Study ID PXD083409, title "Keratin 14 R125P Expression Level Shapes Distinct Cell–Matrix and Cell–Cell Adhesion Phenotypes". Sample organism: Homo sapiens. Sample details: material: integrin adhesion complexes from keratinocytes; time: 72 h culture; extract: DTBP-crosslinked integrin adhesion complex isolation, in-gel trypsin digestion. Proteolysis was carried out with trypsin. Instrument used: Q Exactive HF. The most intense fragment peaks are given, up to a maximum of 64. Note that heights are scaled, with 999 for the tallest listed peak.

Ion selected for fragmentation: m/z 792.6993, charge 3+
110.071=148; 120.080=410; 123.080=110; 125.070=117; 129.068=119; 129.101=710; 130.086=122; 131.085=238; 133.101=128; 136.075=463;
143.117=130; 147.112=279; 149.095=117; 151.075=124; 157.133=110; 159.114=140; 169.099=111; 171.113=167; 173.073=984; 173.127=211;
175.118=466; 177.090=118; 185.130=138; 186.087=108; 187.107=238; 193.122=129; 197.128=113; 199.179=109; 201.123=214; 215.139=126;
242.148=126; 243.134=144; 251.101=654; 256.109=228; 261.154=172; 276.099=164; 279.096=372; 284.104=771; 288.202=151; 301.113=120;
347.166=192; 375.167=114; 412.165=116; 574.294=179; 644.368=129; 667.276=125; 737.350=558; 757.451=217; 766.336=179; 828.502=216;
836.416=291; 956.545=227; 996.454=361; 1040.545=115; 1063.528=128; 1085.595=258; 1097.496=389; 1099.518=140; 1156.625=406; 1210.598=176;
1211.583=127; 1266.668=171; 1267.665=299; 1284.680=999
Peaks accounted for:
- 251.101: a2
- 737.350: y6
- 175.118: y1
- 136.075: imm(Y)
- 1097.496: y9
- 279.096: b2
- 996.454: y8
- 836.416: y7
- 347.166: y3
- 574.294: y5
- 766.336: b7
- 1210.598: y10
- 276.099: int(GM[+15.9949]A)
- 667.276: b6
- 375.167: int(LTC[+57.0215])
Matches:
- DYIGM[+15.9949]AVVDGQ[+0.9840]LTC[+57.0215]VYNLGDR	moderate
- DYIGM[+15.9949]AVVDGQLTC[+57.0215]VYNLGDR selected as M+1	very low
Deamidation and a 13C precursor both add about 1 Da.
Taxon: Homo sapiens; Observed mass: 2375.076 Da